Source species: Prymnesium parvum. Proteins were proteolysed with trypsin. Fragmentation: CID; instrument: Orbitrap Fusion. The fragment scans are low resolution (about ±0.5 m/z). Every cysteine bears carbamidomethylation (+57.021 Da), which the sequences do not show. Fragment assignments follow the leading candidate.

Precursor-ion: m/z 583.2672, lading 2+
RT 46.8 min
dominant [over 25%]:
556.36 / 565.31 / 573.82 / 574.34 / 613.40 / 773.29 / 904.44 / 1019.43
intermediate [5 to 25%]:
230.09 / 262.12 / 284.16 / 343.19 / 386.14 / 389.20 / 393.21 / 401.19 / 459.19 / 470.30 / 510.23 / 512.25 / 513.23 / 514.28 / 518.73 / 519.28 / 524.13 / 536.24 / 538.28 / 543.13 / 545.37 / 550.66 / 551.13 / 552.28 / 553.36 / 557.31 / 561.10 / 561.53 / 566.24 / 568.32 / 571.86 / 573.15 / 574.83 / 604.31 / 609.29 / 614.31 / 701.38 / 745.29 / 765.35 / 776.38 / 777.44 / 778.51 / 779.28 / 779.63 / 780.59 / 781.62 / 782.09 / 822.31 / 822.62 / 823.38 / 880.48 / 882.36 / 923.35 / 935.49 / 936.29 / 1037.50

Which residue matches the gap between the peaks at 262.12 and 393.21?
With a residue mass of 131.04, methionine (M) matches the gap of 131.09.

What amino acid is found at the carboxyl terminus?
Lysine, i.e. K.

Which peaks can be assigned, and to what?
| m/z | ion |
|---|---|
| 262.12 | y2 |
| 393.21 | y3 |
| 401.19 | b3 |
| 510.23 | b9(2+) |
| 514.28 | b4 |
| 524.13 | y4 |
| 568.32 | b5-NH3 |
| 573.82 | precursor-H2O(2+) |
| 765.35 | y7 |
| 773.29 | b7 |
| 880.48 | y8 |
| 904.44 | b8 |
| 1019.43 | b9 |

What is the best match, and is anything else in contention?
1. REDLAGMMDK [99%]

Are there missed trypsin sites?
1 (after R1).

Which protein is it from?
Saposin B-type domain-containing protein (AB1Y20_013267, A0AB34IMY7), residues 238 to 247.